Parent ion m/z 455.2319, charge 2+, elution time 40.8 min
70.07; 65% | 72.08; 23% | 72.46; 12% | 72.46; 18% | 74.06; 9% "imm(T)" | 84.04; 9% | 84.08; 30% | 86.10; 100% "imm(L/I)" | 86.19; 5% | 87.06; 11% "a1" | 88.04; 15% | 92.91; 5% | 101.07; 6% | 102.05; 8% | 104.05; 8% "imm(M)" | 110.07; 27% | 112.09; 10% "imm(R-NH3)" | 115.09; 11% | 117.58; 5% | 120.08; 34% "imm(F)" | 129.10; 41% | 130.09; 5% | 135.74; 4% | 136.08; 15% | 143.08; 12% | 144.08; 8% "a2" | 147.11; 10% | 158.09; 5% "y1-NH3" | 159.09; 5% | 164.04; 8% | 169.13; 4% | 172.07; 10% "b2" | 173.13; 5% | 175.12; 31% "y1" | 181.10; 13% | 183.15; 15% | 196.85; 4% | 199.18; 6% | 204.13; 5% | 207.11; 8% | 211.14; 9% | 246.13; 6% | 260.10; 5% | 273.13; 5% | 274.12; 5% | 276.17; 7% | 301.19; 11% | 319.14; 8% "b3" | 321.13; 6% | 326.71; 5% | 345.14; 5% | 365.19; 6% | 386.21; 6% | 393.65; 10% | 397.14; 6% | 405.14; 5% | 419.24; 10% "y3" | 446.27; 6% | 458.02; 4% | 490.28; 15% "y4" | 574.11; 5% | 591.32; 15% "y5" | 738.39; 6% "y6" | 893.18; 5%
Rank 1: NGFTAIMR
Confidence in the match: 99%
Other possibilities: none found
PTMs: none
Mass error: -5.0 ppm
Bond coverage: 5 of 7
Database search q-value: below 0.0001
Source protein: Transcriptional regulator (NITMOv2_3851, A0A0K2GH03)
Position in protein: 192-199
Organism: Nitrospira moscoviensis
Measured neutral mass: 908.449 Da
Order not shown by the fragments: N1-G2, I6-M7

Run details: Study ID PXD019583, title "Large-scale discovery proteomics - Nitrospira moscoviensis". Source organism: Nitrospira moscoviensis. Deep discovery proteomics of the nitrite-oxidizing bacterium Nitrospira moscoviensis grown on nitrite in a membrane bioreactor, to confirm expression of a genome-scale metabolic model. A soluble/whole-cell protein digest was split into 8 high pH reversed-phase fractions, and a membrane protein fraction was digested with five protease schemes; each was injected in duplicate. Protein digestion was performed with trypsin. Instrument = Q Exactive.